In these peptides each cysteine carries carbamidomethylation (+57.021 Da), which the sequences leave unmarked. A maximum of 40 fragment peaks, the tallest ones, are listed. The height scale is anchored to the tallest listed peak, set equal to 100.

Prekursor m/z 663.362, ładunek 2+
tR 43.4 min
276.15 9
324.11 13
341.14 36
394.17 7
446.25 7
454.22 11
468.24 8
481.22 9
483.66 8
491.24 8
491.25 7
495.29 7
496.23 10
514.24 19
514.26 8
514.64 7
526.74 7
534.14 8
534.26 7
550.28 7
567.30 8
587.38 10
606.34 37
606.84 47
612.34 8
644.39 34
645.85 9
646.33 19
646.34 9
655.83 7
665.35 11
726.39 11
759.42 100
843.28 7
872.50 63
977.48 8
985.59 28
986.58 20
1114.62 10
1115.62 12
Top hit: NPELIN[Deamidated]GIVEVK (high, 99%)
Mods: deamidation on N6 | Calculated monoisotopic mass: 1324.7238 Da | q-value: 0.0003
Annotation:
276.15 9 <none>
324.11 13 <b3-NH3>
341.14 36 <b3>
394.17 7 <none>
446.25 7 <none>
454.22 11 <b4>
468.24 8 <none>
481.22 9 <none>
483.66 8 <none>
491.24 8 <none>
491.25 7 <none>
495.29 7 <none>
496.23 10 <none>
514.24 19 <none>
514.26 8 <none>
514.64 7 <none>
526.74 7 <none>
534.14 8 <none>
534.26 7 <none>
550.28 7 <b5-NH3>
567.30 8 <b5>
587.38 10 <y5>
606.34 37 <y11++>
606.84 47 <y11++ iso1>
612.34 8 <none>
644.39 34 <y6>
645.85 9 <none>
646.33 19 <none>
646.34 9 <none>
655.83 7 <none>
665.35 11 <none>
726.39 11 <none>
759.42 100 <y7>
843.28 7 <none>
872.50 63 <y8>
977.48 8 <none>
985.59 28 <y9>
986.58 20 <none>
1114.62 10 <y10>
1115.62 12 <y10 iso1>

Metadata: Enzyme: trypsin. MS/MS acquired on timsTOF Pro.